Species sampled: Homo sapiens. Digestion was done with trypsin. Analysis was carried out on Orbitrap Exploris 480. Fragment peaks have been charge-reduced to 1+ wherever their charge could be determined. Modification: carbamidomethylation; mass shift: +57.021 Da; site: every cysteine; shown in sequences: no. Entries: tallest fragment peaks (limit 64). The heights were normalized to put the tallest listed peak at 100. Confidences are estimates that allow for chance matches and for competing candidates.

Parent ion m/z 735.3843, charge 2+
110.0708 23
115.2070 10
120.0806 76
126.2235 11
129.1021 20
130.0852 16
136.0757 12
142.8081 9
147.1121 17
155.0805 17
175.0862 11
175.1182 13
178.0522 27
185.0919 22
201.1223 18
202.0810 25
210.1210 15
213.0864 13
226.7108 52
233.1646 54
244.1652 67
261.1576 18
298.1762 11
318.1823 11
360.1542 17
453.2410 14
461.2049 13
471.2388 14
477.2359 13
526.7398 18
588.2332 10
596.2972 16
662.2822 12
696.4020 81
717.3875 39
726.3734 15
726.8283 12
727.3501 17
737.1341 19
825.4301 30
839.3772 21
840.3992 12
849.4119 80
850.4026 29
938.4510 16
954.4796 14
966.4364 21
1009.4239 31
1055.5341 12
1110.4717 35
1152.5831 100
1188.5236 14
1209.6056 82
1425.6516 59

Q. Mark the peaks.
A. y1+ at 147.11, y2+ at 244.17, y6+ at 696.40, y7+ at 825.43, y8+ at 954.48, y9+ at 1055.53, y10+ at 1152.58, y11+ at 1209.61, b2+ at 261.16, b3+ at 318.18, y1-H2O+ at 129.10, y1-NH3+ at 130.09, y11-H2O++ at 596.30, a2+ at 233.16, prec-H2O++ at 726.37, int. GP at 155.08, int. PQNI at 453.24, immonium F at 120.08

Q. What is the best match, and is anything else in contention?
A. IFGPTEEPQNIPK (99%)

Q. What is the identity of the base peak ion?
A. The ion y10+ accounts for m/z 1152.5831: the last 10 residues (PTEEPQNIPK), charge 1+.

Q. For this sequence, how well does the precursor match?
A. The expected m/z is 735.3854, making the error -1.5 ppm.